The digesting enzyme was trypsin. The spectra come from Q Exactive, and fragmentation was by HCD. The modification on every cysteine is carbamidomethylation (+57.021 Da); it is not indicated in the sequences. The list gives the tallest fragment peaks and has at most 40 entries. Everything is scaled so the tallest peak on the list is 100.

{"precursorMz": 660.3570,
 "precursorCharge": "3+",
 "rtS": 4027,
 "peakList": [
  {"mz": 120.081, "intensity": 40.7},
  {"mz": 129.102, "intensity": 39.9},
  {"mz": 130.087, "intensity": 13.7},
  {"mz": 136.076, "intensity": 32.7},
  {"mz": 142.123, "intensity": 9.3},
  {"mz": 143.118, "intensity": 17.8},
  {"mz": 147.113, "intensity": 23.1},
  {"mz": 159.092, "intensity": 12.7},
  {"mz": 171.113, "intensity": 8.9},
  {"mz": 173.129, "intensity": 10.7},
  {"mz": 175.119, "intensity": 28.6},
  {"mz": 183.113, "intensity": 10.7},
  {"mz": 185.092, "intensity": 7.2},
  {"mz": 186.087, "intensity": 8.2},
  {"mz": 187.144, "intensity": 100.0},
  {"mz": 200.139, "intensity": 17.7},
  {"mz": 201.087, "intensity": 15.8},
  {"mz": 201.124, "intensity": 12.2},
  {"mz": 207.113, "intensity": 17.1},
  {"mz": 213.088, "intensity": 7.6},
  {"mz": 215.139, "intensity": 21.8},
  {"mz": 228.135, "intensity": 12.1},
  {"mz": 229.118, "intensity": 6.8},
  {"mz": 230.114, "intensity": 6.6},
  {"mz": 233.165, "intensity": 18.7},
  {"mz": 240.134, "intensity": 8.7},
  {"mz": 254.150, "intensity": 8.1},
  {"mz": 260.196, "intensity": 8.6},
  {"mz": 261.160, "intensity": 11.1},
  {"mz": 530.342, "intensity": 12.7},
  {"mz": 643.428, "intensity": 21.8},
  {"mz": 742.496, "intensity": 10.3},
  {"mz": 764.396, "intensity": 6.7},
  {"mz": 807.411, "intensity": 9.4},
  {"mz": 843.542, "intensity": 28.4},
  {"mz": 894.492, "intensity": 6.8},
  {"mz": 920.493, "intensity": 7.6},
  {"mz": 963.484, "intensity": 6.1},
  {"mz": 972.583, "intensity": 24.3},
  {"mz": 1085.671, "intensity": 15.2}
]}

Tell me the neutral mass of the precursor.
M = (m/z − 1.00728) × 3 = 1978.049 Da.

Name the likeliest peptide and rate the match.
TIQTSDTM(+15.99)LETVLNLKR (0.99)

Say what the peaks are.
y1 175.119
y4 530.342
y5 643.428
y6 742.496
y7 843.542
y8 972.583
y9 1085.671
b2 215.139
y3-NH3++ 200.139
a2 187.144
internal-TV-CO 173.129
internal-TV-H2O 183.113
internal-TV 201.124
internal-LN 228.135
internal-QT 230.114

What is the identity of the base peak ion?
The peak at m/z 187.144 is the ion a2, which here means the first 2 residues (TI), charge 1+, minus CO.

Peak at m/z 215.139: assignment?
You are looking at b2 at m/z 215.139, which corresponds to the first 2 residues (TI), charge 1+.

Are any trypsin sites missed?
Number missed: 1, directly after K16.